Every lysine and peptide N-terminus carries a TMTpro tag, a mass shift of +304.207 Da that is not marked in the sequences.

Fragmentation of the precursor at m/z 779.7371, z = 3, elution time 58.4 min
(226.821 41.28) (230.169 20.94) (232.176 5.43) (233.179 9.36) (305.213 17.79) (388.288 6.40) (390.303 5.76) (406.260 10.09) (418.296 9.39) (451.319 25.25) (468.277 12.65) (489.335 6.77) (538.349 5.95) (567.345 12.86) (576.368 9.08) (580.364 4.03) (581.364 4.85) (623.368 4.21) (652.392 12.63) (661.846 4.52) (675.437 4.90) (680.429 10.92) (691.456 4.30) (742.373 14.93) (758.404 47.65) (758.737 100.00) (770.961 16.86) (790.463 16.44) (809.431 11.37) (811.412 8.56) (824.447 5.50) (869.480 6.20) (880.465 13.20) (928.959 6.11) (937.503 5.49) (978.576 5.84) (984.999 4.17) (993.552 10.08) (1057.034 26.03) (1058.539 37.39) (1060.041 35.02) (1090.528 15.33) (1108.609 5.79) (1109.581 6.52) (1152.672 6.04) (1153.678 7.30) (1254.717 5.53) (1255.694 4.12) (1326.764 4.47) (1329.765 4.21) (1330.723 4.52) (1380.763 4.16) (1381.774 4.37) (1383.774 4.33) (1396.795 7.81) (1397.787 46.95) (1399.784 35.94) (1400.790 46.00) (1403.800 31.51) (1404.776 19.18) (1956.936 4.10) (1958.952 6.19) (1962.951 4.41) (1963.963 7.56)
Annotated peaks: 451.319 [y1+], 538.349 [y2+], 652.392 [y3+], 418.296 [b1+], 489.335 [b2+], 576.368 [b3+], 675.437 [b4+], 790.463 [b5+], 390.303 [a1+], 758.404 [precursor-CH4SO+++], 305.213 [intact tag], 758.737 [precursor-CH4SO+++ iso1]
Assignment: LASVDQFRDSM(+15.99)DNSK, good, 90%
Elemental formula: C86[13C]14H163N23[15N]4O34S
Calculated monoisotopic mass: 2336.1928 Da
Precursor error: -1.4 ppm
Bond coverage: 8 of 14
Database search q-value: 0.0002
Neutral mass: 2336.189 Da

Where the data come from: The digest was prepared with trypsin. Acquisition was done on Orbitrap Fusion Lumos.